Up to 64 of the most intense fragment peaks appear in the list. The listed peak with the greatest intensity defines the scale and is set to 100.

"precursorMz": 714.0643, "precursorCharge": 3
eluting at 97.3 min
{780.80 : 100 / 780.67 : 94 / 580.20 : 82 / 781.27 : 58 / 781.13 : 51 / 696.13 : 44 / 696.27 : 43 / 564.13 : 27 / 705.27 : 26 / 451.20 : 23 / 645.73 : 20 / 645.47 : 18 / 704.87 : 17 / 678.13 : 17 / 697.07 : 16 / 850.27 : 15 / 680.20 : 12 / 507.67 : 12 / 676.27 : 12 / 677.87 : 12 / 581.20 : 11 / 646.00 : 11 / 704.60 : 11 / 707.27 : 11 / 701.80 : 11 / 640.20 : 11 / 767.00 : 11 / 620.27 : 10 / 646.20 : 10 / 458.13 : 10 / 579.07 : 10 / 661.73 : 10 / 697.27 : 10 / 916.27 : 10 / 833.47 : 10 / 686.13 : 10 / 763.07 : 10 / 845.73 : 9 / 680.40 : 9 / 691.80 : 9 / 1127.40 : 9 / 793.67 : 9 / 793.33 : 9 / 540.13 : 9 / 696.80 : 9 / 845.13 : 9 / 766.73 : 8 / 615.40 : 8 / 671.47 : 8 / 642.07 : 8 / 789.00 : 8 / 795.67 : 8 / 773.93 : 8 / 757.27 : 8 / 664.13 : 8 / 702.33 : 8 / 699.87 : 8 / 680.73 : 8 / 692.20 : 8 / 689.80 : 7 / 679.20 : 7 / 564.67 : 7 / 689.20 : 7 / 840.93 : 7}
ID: (tmtpro)-VFNVFCLYGNVEK(tmtpro)
How sure: 0.99
Mods: a TMTpro tag on the N-terminus and a TMTpro tag on K13
Precursor mass error: +1.3 ppm
Explained intensity: 30%
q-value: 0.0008
Protein's organism: Homo sapiens
Order taken from the database: V1-F2, N3-F5, C6-L7, N10-V11
Peak assignments:
451.20 → y1
580.20 → y2
793.33 → y4
850.27 → y5
615.40 → y8^2+
795.67 → y11^2+
1127.40 → b7
645.73 → b8^2+
780.80 → b11^2+
507.67 → b6^2+ or y6^2+
564.13 → b7^2+ or y7^2+
581.20 → y2 iso1

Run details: organism=Homo sapiens. Sample details: material: pluripotent stem cell chromatin; extract: anti-PCGF3+5 chromatin immunoprecipitation (RIME). The protease used was trypsin. Fragment spectra were generated by CID and measured on Orbitrap Fusion Lumos. Fragments were measured at unit resolution, so match them within 0.5 m/z.